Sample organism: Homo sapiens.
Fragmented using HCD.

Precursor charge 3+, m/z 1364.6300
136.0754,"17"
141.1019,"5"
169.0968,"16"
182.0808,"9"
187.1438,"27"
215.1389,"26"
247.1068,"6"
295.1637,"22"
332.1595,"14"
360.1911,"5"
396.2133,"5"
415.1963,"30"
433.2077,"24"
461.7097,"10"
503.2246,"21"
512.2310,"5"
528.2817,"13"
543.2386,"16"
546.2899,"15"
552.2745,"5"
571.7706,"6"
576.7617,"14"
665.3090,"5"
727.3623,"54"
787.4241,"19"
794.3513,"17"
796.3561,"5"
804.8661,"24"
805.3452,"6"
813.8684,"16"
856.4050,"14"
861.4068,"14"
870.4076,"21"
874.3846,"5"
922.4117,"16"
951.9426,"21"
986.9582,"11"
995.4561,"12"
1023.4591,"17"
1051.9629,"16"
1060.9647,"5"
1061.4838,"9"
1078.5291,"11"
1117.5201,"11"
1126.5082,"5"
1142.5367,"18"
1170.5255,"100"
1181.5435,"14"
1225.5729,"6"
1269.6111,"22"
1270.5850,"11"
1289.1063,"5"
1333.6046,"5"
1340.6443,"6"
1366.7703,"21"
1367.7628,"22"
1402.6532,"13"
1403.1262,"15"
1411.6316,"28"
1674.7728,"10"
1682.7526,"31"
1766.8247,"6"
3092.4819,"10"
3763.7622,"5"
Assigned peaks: y1 +Y = 182.0808 | y2 +L = 295.1637 | y3 +T = 396.2133 | y6 +PAY = 727.3623 | y7 +E = 856.4050 | y11 = 1269.6111 | y12 +A = 1340.6443 | b5 = 665.3090 | b6 +E = 794.3513 | b7 +Q = 922.4117 | b7^2+ = 461.7097 | b8 +T = 1023.4591 | b8^2+ = 512.2310 | b9 +F = 1170.5255 | b15^2+ = 813.8684 | b16^2+ +I = 870.4076 | b17^2+ +Y = 951.9426 | b18^2+ +S = 995.4561 | b19^2+ +M = 1060.9647 | b20^2+ +I = 1117.5201 | b21^2+ +Q = 1181.5435 | b23^2+ +SQ = 1289.1063 | b26^2+ +SSA = 1411.6316 | b31^2+ = 1682.7526 | b33^2+ +PA = 1766.8247 | b8-H2O^2+ = 503.2246 | b9-H2O^2+ = 576.7617 | b15-H2O^2+ = 804.8661 | b15-NH3^2+ = 805.3452 | b16-H2O^2+ = 861.4068 | b18-NH3^2+ = 986.9582 | b19-H2O^2+ = 1051.9629 | b26-H2O^2+ = 1402.6532 | b26-NH3^2+ = 1403.1262 | a9 = 1142.5367 | AP-CO internal = 141.1019 | AP internal = 169.0968 | TI-CO internal = 187.1438 | TI internal = 215.1389 | PAY internal = 332.1595 | PAYT internal = 433.2077 | PTSQE internal = 543.2386 | PAYTL internal = 546.2899 | Y immonium = 136.0754
Top hit: RNHEQEQTFPGGGSTIYSMIQSQSSAPTSQEPAYTLY selected as M+1, strong
Molecular formula: C176H264N48O63S | Theoretical neutral mass: 4089.8651 Da | Share of listed intensity explained: 79% | Cleavages seen: 21 of 36 | From protein: Natural killer cell receptor 2B4 (CD244, Q9BZW8) | Species: Homo sapiens | Observed mass: 4090.868 Da (M+1 peak) | Order not fixed by the main ion series: R1-Q5, P10-T15, S22-Q23, P27-Q30, P32-A33